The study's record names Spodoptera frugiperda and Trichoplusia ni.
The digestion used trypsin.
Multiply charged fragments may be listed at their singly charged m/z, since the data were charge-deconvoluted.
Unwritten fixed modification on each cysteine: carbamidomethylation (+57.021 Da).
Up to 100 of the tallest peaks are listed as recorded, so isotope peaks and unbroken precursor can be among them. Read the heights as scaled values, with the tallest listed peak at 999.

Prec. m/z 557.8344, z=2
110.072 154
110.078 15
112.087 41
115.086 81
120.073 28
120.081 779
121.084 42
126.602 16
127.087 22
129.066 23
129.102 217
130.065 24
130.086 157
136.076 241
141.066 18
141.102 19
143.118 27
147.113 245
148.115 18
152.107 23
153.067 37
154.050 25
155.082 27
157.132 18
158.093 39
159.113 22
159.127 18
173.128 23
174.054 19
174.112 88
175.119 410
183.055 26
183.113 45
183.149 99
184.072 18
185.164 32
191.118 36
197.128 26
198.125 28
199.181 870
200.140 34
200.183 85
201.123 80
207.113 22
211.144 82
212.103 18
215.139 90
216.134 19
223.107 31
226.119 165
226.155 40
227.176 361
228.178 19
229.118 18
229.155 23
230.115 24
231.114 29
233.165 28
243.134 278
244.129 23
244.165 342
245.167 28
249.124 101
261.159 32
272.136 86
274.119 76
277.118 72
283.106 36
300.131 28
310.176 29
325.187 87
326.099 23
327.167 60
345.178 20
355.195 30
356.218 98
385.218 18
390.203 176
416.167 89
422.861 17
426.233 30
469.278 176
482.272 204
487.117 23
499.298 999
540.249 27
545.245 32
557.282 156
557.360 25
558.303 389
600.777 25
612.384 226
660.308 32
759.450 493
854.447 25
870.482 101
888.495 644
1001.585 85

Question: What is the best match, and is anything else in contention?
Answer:
* LLEFLPLNR (0.99)

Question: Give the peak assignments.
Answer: 175.119 y(1); 499.298 y(4); 612.384 y(5); 759.450 y(6); 888.495 y(7); 1001.585 y(8); 227.176 b(2); 356.218 b(3); 158.093 y(1)-NH3; 272.136 y(2)-NH3; 385.218 y(3)-NH3; 482.272 y(4)-NH3; 870.482 y(7)-H2O; 199.181 a(2); 183.149 internal-LP-CO; 211.144 internal-LP; 215.139 internal-LE-CO; 233.165 internal-FL-CO; 243.134 internal-LE; 249.124 internal-EF-CO; 261.159 internal-FL; 277.118 internal-EF; 325.187 internal-PLN; 390.203 internal-LEF; 112.087 imm R-NH3; 120.081 imm F; 121.084 imm F iso1; 200.183 a(2) iso1; 228.178 b(2) iso1

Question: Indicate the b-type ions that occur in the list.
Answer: b2 and b3.